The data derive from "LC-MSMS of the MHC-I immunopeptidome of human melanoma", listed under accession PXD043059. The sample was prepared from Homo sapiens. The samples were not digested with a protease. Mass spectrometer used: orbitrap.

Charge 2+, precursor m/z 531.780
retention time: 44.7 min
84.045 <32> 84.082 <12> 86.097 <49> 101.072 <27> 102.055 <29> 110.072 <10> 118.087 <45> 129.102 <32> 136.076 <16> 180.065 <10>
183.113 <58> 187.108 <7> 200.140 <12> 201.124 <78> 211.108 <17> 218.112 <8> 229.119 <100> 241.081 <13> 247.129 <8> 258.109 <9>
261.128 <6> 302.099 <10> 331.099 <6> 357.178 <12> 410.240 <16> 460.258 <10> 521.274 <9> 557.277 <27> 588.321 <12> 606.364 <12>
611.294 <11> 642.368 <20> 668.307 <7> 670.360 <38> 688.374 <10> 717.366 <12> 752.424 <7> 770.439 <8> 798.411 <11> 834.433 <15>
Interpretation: EVAKM[Oxidation]IQEV, confident, 99%
Elemental formula: C45H79N11O16S
Explained intensity: 69%
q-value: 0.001
Taxon: Homo sapiens
Residues whose order the peaks leave open: E1-V2, A3-I6
Peak annotations: 229.119: b2+, 201.124: a2+, 86.097: Imm-L/I, 118.087: y1+, 670.360: b6-H2O+, 84.045: Imm-E-H2O, 102.055: a1+, 101.072: Imm-Q, 557.277: b5-H2O+, 211.108: b2-H2O+, 410.240: b4-H2O+, 834.433: y7+, 84.082: Imm-K-NH3, 200.140: int AK, 357.178: y3-H2O+, 798.411: b7-H2O+, 688.374: b6+, 460.258: int AKM[Oxidation]I, 258.109: int QE, 247.129: y2+, 770.439: y7-CH4SO+, 261.128: int M[Oxidation]I